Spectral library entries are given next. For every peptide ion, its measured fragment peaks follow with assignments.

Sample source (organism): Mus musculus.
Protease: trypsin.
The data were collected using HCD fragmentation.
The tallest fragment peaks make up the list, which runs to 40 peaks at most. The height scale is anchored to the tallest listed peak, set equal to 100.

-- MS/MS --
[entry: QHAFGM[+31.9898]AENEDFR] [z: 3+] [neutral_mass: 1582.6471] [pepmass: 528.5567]
m/z	интенсивность	отнесение
102.056	55	imm. E
112.051	9
120.081	19	imm. F
129.103	13
136.043	20
136.062	32
152.057	9
173.092	14	AE-CO internal
175.119	26	y1
201.087	18	AE internal
211.371	23
244.093	9	EN internal
249.099	20	b2-NH3
266.125	9	b2
303.976	10
320.136	11	b3-NH3
322.188	100	y2
337.162	13	b3
338.647	13
352.645	10	b6++
397.209	10
415.219	11
437.215	23	y3
523.241	11	b5-H2O
524.226	19	b5-NH3
541.253	22	b5
566.258	22	y4
663.274	21	y5-NH3
680.301	77	y5
686.272	18	b6-H2O
687.255	28	b6-NH3
704.283	44	b6
757.310	12	b7-H2O
774.306	9
775.320	26	b7
791.333	12	y6-H2O
792.315	16	y6-NH3
809.343	12	y6
863.355	10	y7-NH3
880.381	11	y7
ID confidence: highly likely

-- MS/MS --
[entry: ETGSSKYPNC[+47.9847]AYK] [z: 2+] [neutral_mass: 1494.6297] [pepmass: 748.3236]
m/z	интенсивность	отнесение
112.051	13
129.102	65	y1-H2O
130.086	24	y1-NH3
136.062	52
136.076	13	imm. Y
140.071	7
147.113	54	y1
152.057	14
185.092	8
203.103	7	a2
210.387	63
210.393	37
213.087	6	b2-H2O
231.098	4	b2
292.165	12	y2-H2O
303.972	19
310.176	96	y2
352.162	12
363.097	7	PNC[+47.9847] internal
381.213	34	y3
399.289	5
408.150	5
426.161	7
434.134	23	PNC[+47.9847]A internal
444.173	7	b5-H2O
515.225	7
532.207	16	y4
569.203	6
590.276	5	b6
597.198	14	PNC[+47.9847]AY internal
606.287	6
646.250	5	y5
699.309	6
707.335	7
717.322	22
726.277	13	y6-NH3
735.331	58	b7-H2O
743.303	100	y6
753.340	29	b7
906.366	30	y7
ID confidence: highly likely